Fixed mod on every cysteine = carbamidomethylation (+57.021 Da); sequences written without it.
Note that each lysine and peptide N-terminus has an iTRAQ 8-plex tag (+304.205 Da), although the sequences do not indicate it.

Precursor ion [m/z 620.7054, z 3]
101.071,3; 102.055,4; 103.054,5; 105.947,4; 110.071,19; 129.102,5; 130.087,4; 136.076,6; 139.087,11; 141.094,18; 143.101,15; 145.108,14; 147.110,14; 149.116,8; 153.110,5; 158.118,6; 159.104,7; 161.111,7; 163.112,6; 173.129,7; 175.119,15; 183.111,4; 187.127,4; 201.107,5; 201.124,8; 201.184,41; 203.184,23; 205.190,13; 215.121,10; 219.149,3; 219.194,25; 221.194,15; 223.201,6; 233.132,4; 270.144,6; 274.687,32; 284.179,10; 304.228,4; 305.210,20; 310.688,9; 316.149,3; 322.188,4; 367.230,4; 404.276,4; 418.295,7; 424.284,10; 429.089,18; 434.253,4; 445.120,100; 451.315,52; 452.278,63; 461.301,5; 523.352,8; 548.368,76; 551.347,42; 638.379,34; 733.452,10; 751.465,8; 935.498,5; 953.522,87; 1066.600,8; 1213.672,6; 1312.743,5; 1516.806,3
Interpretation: FVSISDLFVPK
Estimated probability: 99%
Alternative assignments: none in contention
Formula: C75[13C]14H142N18[15N]2O22
Calculated mass: 1859.1018 Da
Error: -4.0 ppm
Intensity explained: 49%
Bonds covered: 9 of 10
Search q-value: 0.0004
Neutral mass: 1859.094 Da
Residues whose order the peaks leave open: S5-D6
Assigned peaks:
- 451.315: y1
- 548.368: y2
- 274.687: y2(2+)
- 452.278: b1
- 551.347: b2
- 638.379: b3
- 751.465: b4
- 953.522: b6
- 1066.600: b7
- 1213.672: b8
- 1312.743: b9
- 733.452: b4-H2O
- 424.284: a1
- 523.352: a2
- 173.129: internal SI-CO
- 183.111: internal SI-H2O
- 201.124: internal SI
- 316.149: internal ISD
- 305.210: intact tag

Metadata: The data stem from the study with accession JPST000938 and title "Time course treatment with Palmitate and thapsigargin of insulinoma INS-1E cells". In terms of species, the sample is from Rattus rattus. Digestion enzyme: trypsin. Note that the data were acquired on LTQ Orbitrap Velos with HCD fragmentation.